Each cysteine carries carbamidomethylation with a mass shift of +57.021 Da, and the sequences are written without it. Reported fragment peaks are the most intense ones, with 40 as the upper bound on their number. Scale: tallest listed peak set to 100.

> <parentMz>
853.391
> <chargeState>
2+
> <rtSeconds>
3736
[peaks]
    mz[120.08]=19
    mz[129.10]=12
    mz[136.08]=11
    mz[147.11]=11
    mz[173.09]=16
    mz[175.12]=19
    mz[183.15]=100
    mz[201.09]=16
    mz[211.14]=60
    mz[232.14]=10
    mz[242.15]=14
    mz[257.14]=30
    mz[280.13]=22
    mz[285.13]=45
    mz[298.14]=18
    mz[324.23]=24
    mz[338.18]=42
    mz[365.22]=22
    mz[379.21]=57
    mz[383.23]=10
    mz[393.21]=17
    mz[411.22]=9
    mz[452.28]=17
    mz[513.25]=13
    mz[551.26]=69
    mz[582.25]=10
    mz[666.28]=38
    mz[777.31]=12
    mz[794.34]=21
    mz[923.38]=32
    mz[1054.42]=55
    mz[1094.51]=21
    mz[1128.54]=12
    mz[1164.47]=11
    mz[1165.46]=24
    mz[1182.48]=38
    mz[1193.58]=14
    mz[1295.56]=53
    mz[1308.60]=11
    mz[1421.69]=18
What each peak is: {"175.12": "y(1)", "232.14": "y(2)", "379.21": "y(3)", "551.26": "y(5)", "666.28": "y(6)", "794.34": "y(7)", "923.38": "y(8)", "1054.42": "y(9)", "1182.48": "y(10)", "1295.56": "y(11)", "201.09": "b(2)", "298.14": "b(3)", "411.22": "b(4)", "777.31": "y(7)-NH3", "1164.47": "y(10)-H2O", "1165.46": "y(10)-NH3", "280.13": "b(3)-H2O", "393.21": "b(4)-H2O", "173.09": "a(2)", "383.23": "a(4)", "183.15": "internal-PI-CO", "211.14": "internal-PI", "242.15": "internal-LQ", "324.23": "internal-PIL", "452.28": "internal-PILQ", "120.08": "immonium F"}
Peptide: EAPILQMEQN[Deamidated]GDFGR
Conf.: 0.99
Not ruled out: none
Modified residues: deamidation on N10
Molecular formula: C72H112N20O26S
Monoisotopic mass: 1704.7777 Da
Share of listed intensity explained: 74%
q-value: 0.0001
From protein: La-related protein 4 (Larp4, Q8BWW4)
Residues: 424-438

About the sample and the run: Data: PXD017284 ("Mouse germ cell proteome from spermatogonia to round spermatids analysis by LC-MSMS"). Sample from Mus musculus. Sample conditions: material: male germ cells; fraction: fraction 1. Protease used: trypsin. Measured on Q Exactive HF (HCD).